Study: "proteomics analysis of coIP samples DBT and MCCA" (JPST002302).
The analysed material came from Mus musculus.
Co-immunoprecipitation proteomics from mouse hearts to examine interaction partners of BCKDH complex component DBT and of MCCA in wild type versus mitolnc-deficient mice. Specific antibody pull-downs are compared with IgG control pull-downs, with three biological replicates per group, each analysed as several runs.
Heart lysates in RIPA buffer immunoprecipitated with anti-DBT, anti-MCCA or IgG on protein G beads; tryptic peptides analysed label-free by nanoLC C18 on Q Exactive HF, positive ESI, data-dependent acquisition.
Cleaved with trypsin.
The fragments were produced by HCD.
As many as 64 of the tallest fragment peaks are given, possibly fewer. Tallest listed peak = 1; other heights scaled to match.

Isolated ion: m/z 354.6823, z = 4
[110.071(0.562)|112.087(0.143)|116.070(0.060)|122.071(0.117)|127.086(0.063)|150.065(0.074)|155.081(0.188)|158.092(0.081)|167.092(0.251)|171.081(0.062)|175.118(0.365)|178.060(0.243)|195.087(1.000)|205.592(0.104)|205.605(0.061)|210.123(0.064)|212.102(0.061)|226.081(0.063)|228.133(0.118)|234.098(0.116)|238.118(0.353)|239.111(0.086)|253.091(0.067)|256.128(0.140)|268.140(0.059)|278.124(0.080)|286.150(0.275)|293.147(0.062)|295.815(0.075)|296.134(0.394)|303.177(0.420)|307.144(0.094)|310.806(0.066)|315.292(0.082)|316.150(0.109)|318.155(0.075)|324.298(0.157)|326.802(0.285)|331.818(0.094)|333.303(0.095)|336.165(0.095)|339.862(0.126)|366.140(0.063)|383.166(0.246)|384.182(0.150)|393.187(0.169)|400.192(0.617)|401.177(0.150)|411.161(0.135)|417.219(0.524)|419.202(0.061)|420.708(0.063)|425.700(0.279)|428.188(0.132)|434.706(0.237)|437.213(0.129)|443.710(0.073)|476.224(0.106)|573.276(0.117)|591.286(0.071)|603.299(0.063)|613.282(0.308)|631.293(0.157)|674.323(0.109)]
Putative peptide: GHTPTHPGTLNQR
How sure: secure
Mods: none | Precursor mass error: -4.6 ppm | Cleavages seen: 8 of 12 | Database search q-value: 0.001 | From protein: Basement membrane-specific heparan sulfate proteoglycan core protein (Hspg2, Q05793) | Measured neutral mass: 1414.700 Da | Order taken from the database: G1-H2, T5-H6, P7-T9
Peak identities:
imm H: 110.071
imm R-NH3: 112.087
internal PG-CO: 127.086
internal PG: 155.081
y1-NH3: 158.092
a2: 167.092
y1: 175.118
b2: 195.087
internal LN: 228.133
internal PGT-H2O: 238.118
internal HT: 239.111
internal PGT: 256.128
a3: 268.140
b3-H2O: 278.124
y2-NH3: 286.150
b3: 296.134
y2: 303.177
b6-H2O++: 307.144
b6++: 316.150
internal HTP-H2O: 318.155
internal HTP: 336.165
b8-H2O++: 384.182
b4: 393.187
y3-NH3: 400.192
y3: 417.219
b9-H2O++: 434.706
internal HTPT: 437.213
b9++: 443.710
b5-H2O: 476.224
internal PTHPGT: 591.286
a6: 603.299
b6-H2O: 613.282
b6: 631.293